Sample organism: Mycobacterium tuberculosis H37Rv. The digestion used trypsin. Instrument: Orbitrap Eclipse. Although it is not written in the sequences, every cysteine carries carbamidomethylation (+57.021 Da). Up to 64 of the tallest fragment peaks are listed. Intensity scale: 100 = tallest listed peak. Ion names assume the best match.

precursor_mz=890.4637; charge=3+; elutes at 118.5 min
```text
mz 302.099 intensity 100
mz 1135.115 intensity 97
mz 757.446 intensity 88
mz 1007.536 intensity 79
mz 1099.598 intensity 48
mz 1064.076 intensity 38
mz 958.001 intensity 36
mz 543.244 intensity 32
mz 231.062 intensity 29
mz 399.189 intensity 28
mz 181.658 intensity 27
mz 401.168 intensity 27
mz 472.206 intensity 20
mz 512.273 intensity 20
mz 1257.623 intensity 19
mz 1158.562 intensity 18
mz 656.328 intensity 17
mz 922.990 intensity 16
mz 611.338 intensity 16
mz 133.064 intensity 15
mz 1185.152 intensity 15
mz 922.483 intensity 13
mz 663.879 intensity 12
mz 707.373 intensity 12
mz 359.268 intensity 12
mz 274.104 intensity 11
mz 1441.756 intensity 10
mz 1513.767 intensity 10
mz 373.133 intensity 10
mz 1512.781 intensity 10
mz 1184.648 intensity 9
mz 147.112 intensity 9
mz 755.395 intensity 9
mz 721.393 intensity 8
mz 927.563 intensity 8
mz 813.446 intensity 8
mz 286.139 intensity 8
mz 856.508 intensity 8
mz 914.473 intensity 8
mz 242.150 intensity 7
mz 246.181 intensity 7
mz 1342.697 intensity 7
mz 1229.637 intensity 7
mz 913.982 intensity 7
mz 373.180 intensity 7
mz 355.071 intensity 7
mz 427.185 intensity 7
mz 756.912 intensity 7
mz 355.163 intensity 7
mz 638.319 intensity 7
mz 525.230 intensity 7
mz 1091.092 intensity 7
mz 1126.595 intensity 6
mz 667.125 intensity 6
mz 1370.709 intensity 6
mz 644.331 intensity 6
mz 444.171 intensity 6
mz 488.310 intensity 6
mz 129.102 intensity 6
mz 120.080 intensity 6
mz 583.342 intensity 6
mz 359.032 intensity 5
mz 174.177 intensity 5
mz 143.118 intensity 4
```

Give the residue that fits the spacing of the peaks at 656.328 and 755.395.
The interval measures 99.067 and matches valine (V), residue mass 99.068.

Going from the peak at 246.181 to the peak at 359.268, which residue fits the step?
That is a gap of 113.087, so it matches leucine or isoleucine (L/I) (residue mass 113.084).

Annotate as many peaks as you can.
| m/z | ion |
|---|---|
| 129.102 | y1-H2O |
| 147.112 | y1 |
| 231.062 | b2 |
| 242.150 | internal AVA |
| 246.181 | y2 |
| 274.104 | a3 |
| 286.139 | internal DAV |
| 302.099 | b3 |
| 359.268 | y3 |
| 399.189 | internal PTAE |
| 401.168 | b4 |
| 472.206 | b5 |
| 488.310 | y4 |
| 512.273 | internal PTAEL |
| 525.230 | b6-H2O |
| 543.244 | b6 |
| 611.338 | internal PTAELV |
| 638.319 | b7-H2O |
| 656.328 | b7 |
| 663.879 | y12²⁺ |
| 721.393 | y13²⁺ |
| 755.395 | b8 |
| 756.912 | y14²⁺ |
| 757.446 | y7 |
| 813.446 | y15²⁺ |
| 856.508 | y8 |
| 913.982 | y16-NH3²⁺ |
| 922.483 | y16²⁺ |
| 922.990 | y16²⁺+i |
| 927.563 | y9 |
| 958.001 | y17²⁺ |
| 1007.536 | y18²⁺ |
| 1064.076 | y19²⁺ |
| 1091.092 | y20-NH3²⁺ |
| 1099.598 | y20²⁺ |
| 1126.595 | y21-NH3²⁺ |
| 1135.115 | y21²⁺ |
| 1184.648 | y22²⁺ |
| 1185.152 | y22²⁺+i |
| 1441.756 | y13 |

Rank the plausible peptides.
DDAVAAIVAW[Dioxidation]IADRENAVPTAELVK
Reliability: highly likely

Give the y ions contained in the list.
y1, y2, y3, y4, y7, y8, y9, y12, y13, y14, y15, y16, y17, y18, y19, y20, y21 and y22.

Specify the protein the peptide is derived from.
Threonine--tRNA ligase (thrS, P9WFT5), residues 663 to 687.

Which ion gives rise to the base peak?
That's b3 at m/z 302.099, in other words the first 3 residues (DDA), charge 1+.

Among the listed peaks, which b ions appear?
b2, b3, b4, b5, b6, b7 and b8.